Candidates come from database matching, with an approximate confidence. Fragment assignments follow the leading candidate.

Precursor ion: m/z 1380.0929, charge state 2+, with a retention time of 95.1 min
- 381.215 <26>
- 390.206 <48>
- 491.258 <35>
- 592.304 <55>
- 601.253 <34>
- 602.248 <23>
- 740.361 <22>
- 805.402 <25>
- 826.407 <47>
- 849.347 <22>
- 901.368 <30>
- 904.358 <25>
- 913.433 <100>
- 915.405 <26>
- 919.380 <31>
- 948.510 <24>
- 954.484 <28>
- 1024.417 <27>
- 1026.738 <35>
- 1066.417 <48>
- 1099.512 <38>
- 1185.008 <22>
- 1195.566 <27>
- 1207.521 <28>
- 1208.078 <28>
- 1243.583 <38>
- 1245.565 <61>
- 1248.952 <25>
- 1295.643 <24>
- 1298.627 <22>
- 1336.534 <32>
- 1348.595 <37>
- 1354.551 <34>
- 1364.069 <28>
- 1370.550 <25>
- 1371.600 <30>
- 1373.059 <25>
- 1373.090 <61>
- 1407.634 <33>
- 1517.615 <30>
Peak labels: 390.21: y4, 491.26: y5, 592.30: y6, 826.41: y8, 913.43: y9, 1099.51: y10, 1243.58: y12, 919.38: b8, 1066.42: b9, 602.25: b5-H2O, 901.37: b8-H2O, 1336.53: b12-NH3, 1371.60: precursor-NH3++
Interpretation: EDDFLNNAM[Oxidation]SSLYSGWSSFTTGASR
How sure: fairly high
Formula: C118H171N31O44S
Theoretical neutral mass: 2758.1817 Da
Intensity explained: 41%
Cleavages seen: 9 of 24
Taxon: Homo sapiens
Observed mass: 2758.171 Da
Stretches of unproven order: E1-A8, S10-Y13, S14-G15, S18-F19, G22-R25

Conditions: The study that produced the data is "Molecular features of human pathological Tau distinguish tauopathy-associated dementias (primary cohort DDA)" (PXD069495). In terms of species, the sample is from Homo sapiens. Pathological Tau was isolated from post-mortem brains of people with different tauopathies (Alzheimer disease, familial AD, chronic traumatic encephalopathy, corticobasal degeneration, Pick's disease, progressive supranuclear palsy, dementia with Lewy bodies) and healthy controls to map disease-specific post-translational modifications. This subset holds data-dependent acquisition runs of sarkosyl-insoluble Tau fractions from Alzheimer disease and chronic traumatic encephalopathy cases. Experimental condition: material: cerebral cortex; clinical group: chronic traumatic encephalopathy; extract: sarkosyl-insoluble fraction. enzyme=trypsin. Spectra were acquired on timsTOF Pro.